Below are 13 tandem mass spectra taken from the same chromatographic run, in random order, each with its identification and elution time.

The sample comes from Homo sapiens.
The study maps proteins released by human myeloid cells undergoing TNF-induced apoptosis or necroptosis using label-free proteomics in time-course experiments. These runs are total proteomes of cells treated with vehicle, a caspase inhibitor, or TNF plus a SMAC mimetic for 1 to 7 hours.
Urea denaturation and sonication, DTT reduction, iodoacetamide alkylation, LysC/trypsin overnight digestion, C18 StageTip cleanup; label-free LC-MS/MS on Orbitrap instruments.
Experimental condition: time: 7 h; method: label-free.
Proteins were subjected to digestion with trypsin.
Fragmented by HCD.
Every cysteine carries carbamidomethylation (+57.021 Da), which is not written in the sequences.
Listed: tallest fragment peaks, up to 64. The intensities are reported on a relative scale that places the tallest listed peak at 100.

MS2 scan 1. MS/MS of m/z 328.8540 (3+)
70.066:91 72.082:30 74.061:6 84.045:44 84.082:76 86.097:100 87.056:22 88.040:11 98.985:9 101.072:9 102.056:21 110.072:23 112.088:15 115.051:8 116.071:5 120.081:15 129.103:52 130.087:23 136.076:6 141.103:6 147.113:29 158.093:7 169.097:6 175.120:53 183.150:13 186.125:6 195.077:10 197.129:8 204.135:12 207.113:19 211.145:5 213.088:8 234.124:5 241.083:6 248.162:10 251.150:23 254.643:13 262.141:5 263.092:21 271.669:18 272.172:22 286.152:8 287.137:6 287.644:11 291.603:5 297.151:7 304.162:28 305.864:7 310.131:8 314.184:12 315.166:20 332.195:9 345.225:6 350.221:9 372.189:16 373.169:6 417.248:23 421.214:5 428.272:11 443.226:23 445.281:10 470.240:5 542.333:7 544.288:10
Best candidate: KGEGAPIQGK (confidence 0.99)
Peak assignments: 70.066 [Imm-P]; 74.061 [y_1^2]; 84.045 [Imm-E-H2O]; 84.082 [Imm-K-NH3]; 86.097 [Imm-L/I]; 101.072 [Imm-Q]; 102.056 [Imm-E]; 129.103 [y_1-H2O]; 130.087 [y_1-NH3]; 147.113 [y_1]; 169.097 [b_2-NH3]; 186.125 [b_2]; 204.135 [y_2]; 271.669 [y_5^2]; 314.184 [y_3-H2O]; 315.166 [b_3]; 332.195 [y_3]; 372.189 [b_4]; 443.226 [b_5]; 445.281 [y_4]; 542.333 [y_5]
Recorded at 11.9 min

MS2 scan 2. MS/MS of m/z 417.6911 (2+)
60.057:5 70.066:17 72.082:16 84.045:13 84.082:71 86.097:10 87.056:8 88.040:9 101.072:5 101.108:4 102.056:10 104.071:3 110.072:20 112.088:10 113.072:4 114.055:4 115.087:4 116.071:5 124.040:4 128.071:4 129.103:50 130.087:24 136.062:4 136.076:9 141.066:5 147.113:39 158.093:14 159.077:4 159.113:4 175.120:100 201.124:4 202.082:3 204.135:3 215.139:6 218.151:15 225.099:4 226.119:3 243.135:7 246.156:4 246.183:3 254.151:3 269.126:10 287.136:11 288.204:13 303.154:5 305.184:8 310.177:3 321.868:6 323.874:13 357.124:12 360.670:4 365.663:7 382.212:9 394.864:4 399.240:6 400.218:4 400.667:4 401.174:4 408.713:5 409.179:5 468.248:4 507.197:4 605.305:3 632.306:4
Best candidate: NDHSAYK (confidence 0.98)
Peak assignments: 84.082 [Imm-K-NH3]; 87.056 [a_1]; 88.040 [Imm-D]; 101.108 [Imm-K]; 110.072 [Imm-H]; 129.103 [y_1-H2O]; 130.087 [y_1-NH3]; 136.076 [Imm-Y]; 147.113 [y_1]; 202.082 [a_2]; 303.154 [y_5^2]; 310.177 [y_2]; 360.670 [y_6^2]; 409.179 [parent-NH3^2]; 468.248 [y_4]; 507.197 [b_5-H2O]; 605.305 [y_5]
Recorded at 4.8 min

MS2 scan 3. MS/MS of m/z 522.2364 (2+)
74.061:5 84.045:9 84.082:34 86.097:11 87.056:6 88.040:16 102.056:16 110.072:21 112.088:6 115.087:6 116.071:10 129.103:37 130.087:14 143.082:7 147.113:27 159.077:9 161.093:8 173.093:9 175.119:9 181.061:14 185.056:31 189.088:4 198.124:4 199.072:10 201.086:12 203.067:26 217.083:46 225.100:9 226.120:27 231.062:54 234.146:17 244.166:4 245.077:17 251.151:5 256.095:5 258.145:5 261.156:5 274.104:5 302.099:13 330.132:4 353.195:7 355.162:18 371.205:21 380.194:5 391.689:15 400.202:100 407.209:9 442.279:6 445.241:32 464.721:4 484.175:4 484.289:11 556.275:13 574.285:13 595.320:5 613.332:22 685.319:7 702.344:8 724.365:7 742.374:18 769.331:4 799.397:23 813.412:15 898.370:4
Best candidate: DEPQEPSNK (confidence 0.99)
Peak assignments: 84.045 [Imm-E-H2O]; 84.082 [Imm-K-NH3]; 87.056 [Imm-N]; 88.040 [a_1]; 102.056 [Imm-E]; 129.103 [y_1-H2O]; 130.087 [y_1-NH3]; 147.113 [y_1]; 217.083 [a_2]; 245.077 [b_2]; 261.156 [y_2]; 355.162 [internal EPQ]; 391.689 [y_7-NH3^2]; 400.202 [y_7^2]; 445.241 [y_4]; 464.721 [y_8^2]; 556.275 [y_5-H2O]; 574.285 [y_5]; 685.319 [y_6-NH3]; 702.344 [y_6]; 799.397 [y_7]
Recorded at 11.4 min

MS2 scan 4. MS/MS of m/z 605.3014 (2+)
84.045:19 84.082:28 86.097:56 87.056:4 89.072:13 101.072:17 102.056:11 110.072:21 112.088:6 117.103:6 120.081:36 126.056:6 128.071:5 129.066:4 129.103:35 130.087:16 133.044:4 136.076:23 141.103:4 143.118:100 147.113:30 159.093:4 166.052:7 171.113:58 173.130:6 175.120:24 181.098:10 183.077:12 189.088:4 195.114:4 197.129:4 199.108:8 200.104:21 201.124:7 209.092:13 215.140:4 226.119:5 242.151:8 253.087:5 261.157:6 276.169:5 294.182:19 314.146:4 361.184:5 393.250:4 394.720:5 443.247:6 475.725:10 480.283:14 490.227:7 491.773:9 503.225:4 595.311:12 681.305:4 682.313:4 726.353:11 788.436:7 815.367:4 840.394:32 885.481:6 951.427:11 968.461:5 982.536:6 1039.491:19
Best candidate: AVAQNMDSVFK (confidence 0.99)
Peak assignments: 84.045 [Imm-Q-NH3]; 84.082 [Imm-K-NH3]; 87.056 [Imm-N]; 101.072 [Imm-Q]; 120.081 [Imm-F]; 129.103 [y_1-H2O]; 130.087 [y_1-NH3]; 143.118 [a_2]; 147.113 [y_1]; 171.113 [b_2]; 200.104 [internal AQ]; 242.151 [b_3]; 276.169 [y_2-H2O]; 294.182 [y_2]; 314.146 [internal AQN]; 393.250 [y_3]; 475.725 [y_8-H2O^2]; 480.283 [y_4]; 595.311 [y_5]; 726.353 [y_6]; 840.394 [y_7]; 951.427 [y_8-NH3]; 968.461 [y_8]; 1039.491 [y_9]
Recorded at 52.9 min

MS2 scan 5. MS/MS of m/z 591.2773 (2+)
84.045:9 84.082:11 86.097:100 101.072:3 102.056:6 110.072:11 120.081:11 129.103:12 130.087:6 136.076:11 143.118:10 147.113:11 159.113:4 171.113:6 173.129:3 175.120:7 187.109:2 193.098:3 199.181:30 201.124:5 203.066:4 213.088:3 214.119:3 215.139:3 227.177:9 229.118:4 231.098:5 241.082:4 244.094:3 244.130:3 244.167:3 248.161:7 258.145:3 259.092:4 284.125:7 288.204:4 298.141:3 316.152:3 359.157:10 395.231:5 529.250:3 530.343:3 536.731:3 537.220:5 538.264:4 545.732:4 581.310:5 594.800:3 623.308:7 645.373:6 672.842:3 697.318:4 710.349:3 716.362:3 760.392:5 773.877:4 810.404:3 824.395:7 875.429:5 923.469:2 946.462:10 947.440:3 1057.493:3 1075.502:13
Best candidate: EEVNEWFTK (confidence 0.99)
Peak assignments: 84.045 [Imm-E-H2O]; 84.082 [Imm-K-NH3]; 102.056 [a_1]; 120.081 [Imm-F]; 129.103 [y_1-H2O]; 130.087 [y_1-NH3]; 147.113 [y_1]; 231.098 [a_2]; 241.082 [b_2-H2O]; 248.161 [y_2]; 259.092 [b_2]; 395.231 [y_3]; 581.310 [y_4]; 710.349 [y_5]; 824.395 [y_6]; 923.469 [y_7]
Recorded at 58.3 min

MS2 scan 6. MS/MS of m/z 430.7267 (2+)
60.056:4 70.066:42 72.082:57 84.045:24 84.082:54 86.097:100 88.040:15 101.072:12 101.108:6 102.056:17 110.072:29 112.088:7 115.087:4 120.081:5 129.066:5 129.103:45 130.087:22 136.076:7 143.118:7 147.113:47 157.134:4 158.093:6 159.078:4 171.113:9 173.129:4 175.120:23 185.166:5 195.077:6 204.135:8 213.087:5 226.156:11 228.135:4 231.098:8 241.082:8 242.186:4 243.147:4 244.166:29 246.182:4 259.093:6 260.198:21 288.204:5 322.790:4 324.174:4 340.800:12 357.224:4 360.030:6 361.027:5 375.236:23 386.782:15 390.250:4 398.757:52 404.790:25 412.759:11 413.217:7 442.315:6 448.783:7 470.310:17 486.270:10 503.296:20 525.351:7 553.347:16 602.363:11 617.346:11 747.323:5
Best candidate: EEVQSLR (confidence 0.98)
Peak assignments: 72.082 [Imm-V]; 84.045 [Imm-E-H2O]; 86.097 [Imm-L/I]; 101.072 [Imm-Q]; 102.056 [a_1]; 112.088 [Imm-R-NH3]; 158.093 [y_1-NH3]; 175.120 [y_1]; 231.098 [a_2]; 241.082 [b_2-H2O]; 243.147 [y_4-H2O^2]; 259.093 [b_2]; 288.204 [y_2]; 357.224 [y_3-H2O]; 375.236 [y_3]; 486.270 [y_4-NH3]; 503.296 [y_4]; 602.363 [y_5]
Recorded at 20.8 min

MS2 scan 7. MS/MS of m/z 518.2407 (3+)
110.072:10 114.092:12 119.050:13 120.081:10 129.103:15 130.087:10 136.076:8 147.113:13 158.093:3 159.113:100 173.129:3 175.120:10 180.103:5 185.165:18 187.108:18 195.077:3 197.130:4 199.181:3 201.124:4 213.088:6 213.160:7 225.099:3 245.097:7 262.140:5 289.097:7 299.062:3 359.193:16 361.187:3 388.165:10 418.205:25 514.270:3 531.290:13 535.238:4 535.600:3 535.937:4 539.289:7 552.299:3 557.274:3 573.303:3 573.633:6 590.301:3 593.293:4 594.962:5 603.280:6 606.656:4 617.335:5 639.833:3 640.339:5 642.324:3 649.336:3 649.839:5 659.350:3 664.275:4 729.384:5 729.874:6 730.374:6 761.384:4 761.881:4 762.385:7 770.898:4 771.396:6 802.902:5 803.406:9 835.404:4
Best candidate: CQVFEETQIGGER (confidence 0.99)
Peak assignments: 120.081 [Imm-F]; 158.093 [y_1-NH3]; 175.120 [y_1]; 289.097 [b_2]; 361.187 [y_3]; 388.165 [b_3]; 418.205 [y_4]; 514.270 [y_5-NH3]; 531.290 [y_5]; 535.238 [b_4]; 642.324 [y_6-NH3]; 659.350 [y_6]; 664.275 [b_5]
Recorded at 49.6 min

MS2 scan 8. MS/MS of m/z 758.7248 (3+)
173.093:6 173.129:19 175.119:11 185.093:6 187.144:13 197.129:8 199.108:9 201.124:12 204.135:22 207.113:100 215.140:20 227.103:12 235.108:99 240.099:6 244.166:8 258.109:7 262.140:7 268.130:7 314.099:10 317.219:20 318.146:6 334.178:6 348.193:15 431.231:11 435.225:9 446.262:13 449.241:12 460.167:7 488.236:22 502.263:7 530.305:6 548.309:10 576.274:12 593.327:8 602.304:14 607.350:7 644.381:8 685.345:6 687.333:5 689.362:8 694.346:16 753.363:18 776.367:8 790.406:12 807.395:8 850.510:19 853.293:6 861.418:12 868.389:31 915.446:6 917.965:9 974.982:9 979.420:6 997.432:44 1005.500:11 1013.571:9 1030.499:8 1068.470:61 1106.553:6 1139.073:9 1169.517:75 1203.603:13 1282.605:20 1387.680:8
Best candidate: ITSFVIPEPSPTSQTIQEGSR (confidence 0.99)
Peak assignments: 175.119 [y_1]; 187.144 [a_2]; 197.129 [b_2-H2O]; 215.140 [b_2]; 334.178 [internal SFV]; 431.231 [b_4-H2O]; 435.225 [internal TSFV]; 449.241 [b_4]; 548.309 [b_5]; 576.274 [y_5]; 602.304 [y_11^2]; 685.345 [y_13-H2O^2]; 689.362 [y_6]; 694.346 [y_13^2]; 790.406 [y_7]; 807.395 [y_15^2]; 1005.500 [y_9]; 1106.553 [y_10]; 1203.603 [y_11]; 1387.680 [y_13]
Probably co-isolated: SFLTAEDCFELGK [z=2] - 204.135 [y_2]; 235.108 [b_2]; 317.219 [y_3]; 348.193 [b_3]; 446.262 [y_4]; 593.327 [y_5]; 753.363 [y_6]; 868.389 [y_7]; 997.432 [y_8]; 1068.470 [y_9]; 1169.517 [y_10]; 1282.605 [y_11]
Recorded at 79.4 min

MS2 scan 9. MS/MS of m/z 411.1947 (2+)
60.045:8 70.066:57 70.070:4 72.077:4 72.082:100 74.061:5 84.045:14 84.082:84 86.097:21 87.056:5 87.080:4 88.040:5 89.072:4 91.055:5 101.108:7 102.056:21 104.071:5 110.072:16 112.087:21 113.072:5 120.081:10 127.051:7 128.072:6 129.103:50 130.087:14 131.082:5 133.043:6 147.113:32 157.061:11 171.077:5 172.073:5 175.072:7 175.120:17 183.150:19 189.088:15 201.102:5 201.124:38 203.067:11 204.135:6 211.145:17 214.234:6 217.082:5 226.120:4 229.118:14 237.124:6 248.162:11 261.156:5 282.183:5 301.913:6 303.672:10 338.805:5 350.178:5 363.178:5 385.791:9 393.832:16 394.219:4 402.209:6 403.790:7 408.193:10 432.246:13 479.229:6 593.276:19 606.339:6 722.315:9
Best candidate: VENACTK (confidence 0.99)
Peak assignments: 72.082 [Imm-V]; 74.061 [Imm-T]; 84.045 [Imm-E-H2O]; 84.082 [Imm-K-NH3]; 87.056 [Imm-N]; 101.108 [Imm-K]; 102.056 [Imm-E]; 129.103 [y_1-H2O]; 130.087 [y_1-NH3]; 133.043 [Imm-C(cam)]; 147.113 [y_1]; 201.124 [a_2]; 229.118 [b_2]; 248.162 [y_2]; 408.193 [y_3]; 479.229 [y_4]; 593.276 [y_5]; 722.315 [y_6]
Recorded at 8.7 min

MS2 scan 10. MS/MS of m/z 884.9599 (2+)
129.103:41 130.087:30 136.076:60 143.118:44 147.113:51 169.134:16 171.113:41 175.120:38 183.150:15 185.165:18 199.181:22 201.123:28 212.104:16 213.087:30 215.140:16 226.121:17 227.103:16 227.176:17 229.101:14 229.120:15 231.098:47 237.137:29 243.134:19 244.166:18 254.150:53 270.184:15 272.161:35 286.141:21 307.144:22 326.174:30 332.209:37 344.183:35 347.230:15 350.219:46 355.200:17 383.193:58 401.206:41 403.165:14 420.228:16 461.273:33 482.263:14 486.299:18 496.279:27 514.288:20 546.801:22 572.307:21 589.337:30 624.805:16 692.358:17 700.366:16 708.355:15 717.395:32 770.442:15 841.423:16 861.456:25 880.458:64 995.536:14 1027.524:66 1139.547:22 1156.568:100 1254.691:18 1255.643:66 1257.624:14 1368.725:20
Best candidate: GLTELVEFYQQNSLK (confidence 0.99)
Peak assignments: 129.103 [y_1-H2O]; 130.087 [y_1-NH3]; 136.076 [Imm-Y]; 143.118 [a_2]; 147.113 [y_1]; 171.113 [b_2]; 201.123 [internal SL]; 213.087 [internal TE-H2O]; 215.140 [internal LT]; 229.120 [internal VE]; 231.098 [internal TE]; 243.134 [internal EL]; 244.166 [a_3]; 254.150 [b_3-H2O]; 272.161 [b_3]; 326.174 [internal LTE-H2O]; 344.183 [internal LTE]; 347.230 [y_3]; 383.193 [b_4-H2O]; 401.206 [b_4]; 461.273 [y_4]; 496.279 [b_5-H2O]; 514.288 [b_5]; 572.307 [y_5-NH3]; 589.337 [y_5]; 700.366 [y_6-NH3]; 717.395 [y_6]; 880.458 [y_7]; 1027.524 [y_8]; 1139.547 [y_9-NH3]; 1156.568 [y_9]; 1255.643 [y_10]; 1368.725 [y_11]
Recorded at 95.4 min

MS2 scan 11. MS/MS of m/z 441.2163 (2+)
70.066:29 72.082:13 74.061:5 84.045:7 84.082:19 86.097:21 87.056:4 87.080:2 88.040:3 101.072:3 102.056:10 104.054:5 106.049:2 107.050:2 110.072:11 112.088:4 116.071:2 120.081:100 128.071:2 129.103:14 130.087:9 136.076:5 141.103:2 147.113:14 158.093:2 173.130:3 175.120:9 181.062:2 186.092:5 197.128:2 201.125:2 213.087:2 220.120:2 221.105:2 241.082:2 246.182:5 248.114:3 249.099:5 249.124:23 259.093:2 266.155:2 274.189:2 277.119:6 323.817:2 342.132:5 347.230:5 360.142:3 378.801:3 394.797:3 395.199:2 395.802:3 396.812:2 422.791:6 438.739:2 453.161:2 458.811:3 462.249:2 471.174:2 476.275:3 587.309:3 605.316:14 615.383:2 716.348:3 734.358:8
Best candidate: FEEETVK (confidence 0.99)
Peak assignments: 72.082 [Imm-V]; 74.061 [Imm-T]; 84.045 [Imm-E-H2O]; 84.082 [Imm-K-NH3]; 102.056 [Imm-E]; 120.081 [Imm-F]; 129.103 [y_1-H2O]; 130.087 [y_1-NH3]; 147.113 [y_1]; 173.130 [internal TV-CO]; 201.125 [internal TV]; 241.082 [internal EE-H2O]; 246.182 [y_2]; 249.124 [a_2]; 259.093 [internal EE]; 277.119 [b_2]; 342.132 [internal EET-H2O]; 347.230 [y_3]; 360.142 [internal EET]; 476.275 [y_4]; 587.309 [y_5-H2O]; 605.316 [y_5]; 716.348 [y_6-H2O]; 734.358 [y_6]
Recorded at 21.6 min

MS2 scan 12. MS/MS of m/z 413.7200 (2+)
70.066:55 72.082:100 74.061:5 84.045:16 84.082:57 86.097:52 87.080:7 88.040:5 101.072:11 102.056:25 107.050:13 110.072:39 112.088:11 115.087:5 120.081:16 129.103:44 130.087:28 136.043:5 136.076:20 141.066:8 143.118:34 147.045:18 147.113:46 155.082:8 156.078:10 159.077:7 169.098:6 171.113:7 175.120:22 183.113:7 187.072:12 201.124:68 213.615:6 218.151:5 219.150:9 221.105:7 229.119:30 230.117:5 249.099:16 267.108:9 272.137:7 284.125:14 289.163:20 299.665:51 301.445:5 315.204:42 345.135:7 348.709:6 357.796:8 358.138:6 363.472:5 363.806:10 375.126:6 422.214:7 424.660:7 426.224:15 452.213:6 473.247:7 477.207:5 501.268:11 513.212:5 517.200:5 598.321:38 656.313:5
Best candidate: VEPGEPAK (confidence 0.95)
Peak assignments: 70.066 [Imm-P]; 72.082 [Imm-V]; 84.045 [Imm-E-H2O]; 84.082 [Imm-K-NH3]; 102.056 [Imm-E]; 129.103 [y_1-H2O]; 130.087 [y_1-NH3]; 147.113 [y_1]; 155.082 [internal PG]; 159.077 [internal GE-CO]; 169.098 [internal PA]; 187.072 [internal GE]; 201.124 [a_2]; 218.151 [y_2]; 229.119 [b_2]; 284.125 [internal EPG]; 299.665 [y_6^2]; 315.204 [y_3]; 452.213 [internal PGEPA]; 501.268 [y_5]; 598.321 [y_6]
Recorded at 14.2 min

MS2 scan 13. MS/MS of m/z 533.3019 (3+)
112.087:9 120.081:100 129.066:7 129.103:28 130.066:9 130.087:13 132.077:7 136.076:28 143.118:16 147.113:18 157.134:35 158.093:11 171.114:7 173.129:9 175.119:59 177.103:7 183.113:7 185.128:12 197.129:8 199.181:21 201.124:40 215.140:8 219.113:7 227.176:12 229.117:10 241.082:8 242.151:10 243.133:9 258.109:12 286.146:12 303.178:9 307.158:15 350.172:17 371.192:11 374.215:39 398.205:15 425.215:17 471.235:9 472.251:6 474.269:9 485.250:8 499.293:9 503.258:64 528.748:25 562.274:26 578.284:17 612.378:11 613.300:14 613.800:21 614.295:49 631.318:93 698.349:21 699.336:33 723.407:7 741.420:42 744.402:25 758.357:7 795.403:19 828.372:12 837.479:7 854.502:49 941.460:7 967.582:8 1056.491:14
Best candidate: KLQELELLQEAQR (confidence 0.99)
Peak assignments: 112.087 [Imm-R-NH3]; 158.093 [y_1-NH3]; 175.119 [y_1]; 215.140 [internal EL-CO]; 242.151 [internal LQ]; 243.133 [internal EL]; 258.109 [internal QE]; 303.178 [y_2]; 307.158 [y_5-H2O^2]; 371.192 [internal LQE]; 374.215 [y_3]; 485.250 [y_4-H2O]; 499.293 [b_4]; 503.258 [y_4]; 612.378 [b_5]; 613.300 [y_5-H2O]; 614.295 [y_5-NH3]; 631.318 [y_5]; 723.407 [b_6-H2O]; 741.420 [b_6]; 744.402 [y_6]; 837.479 [b_7-NH3]; 854.502 [b_7]; 967.582 [b_8]
Probably co-isolated: LLNCQEFAVDLEHHSYR [z=4] - 227.176 [b_2]; 425.215 [y_3]; 562.274 [y_4]; 699.336 [y_5]; 758.357 [b_6]; 828.372 [y_6]; 941.460 [y_7]; 1056.491 [y_8]
Recorded at 67.0 min